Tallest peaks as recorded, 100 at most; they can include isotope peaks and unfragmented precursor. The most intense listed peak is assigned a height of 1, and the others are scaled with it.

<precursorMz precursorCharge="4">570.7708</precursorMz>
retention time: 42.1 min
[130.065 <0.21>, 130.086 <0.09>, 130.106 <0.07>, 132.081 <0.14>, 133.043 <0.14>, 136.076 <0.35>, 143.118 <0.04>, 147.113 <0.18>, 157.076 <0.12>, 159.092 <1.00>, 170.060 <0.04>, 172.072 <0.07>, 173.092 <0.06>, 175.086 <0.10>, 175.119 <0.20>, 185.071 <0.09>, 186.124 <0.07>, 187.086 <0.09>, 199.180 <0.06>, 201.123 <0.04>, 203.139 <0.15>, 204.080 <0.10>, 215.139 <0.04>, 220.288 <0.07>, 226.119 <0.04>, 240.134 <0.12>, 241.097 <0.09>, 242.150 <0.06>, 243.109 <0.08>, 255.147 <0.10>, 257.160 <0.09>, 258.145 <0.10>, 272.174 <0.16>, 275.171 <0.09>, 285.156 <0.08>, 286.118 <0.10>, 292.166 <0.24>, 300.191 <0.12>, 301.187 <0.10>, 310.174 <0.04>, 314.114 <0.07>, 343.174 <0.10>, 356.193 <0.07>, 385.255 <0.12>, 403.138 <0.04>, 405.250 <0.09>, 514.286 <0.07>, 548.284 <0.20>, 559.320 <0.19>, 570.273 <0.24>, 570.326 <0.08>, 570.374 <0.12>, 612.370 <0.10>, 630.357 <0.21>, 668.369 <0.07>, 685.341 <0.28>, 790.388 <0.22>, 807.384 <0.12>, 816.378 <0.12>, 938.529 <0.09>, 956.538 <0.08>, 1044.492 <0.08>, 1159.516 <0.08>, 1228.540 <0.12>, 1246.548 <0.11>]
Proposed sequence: RLYDHMIDDSMIC(+57.02)AGNLQK (prob. 99%)
Monoisotopic mass: 2279.0497 Da
Intensity explained: 37%
Backbone bonds with an ion: 11 of 18
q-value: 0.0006
Protein's organism: Equus caballus
Order not shown by the fragments: R1-D4, I7-D8, M11-I12, G15-L17
Fragment matches:
ion	m/z
y1-NH3	130.09
C(cam) immonium	133.04
Y immonium	136.08
y1	147.11
int AGN	243.11
y2-H2O	257.16
y2-NH3	258.15
y2	275.17
int GNL	285.16
b5²⁺	343.17
int NLQ	356.19
int C(+57.02)AGN	403.14
b4	548.28
y5	559.32
y6	630.36
b5	685.34
y7	790.39
b6	816.38
b8	1044.49
b9	1159.52
b10-H2O	1228.54
b10	1246.55

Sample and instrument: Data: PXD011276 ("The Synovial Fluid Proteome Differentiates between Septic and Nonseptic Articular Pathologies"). The sample under study is from Equus caballus. Sample details: material: synovial fluid; health: osteochondrosis; extract: ProteoMiner low-abundance protein enrichment, on-bead tryptic digest. Proteolytic enzyme: trypsin. For these measurements the instrument was Q Exactive.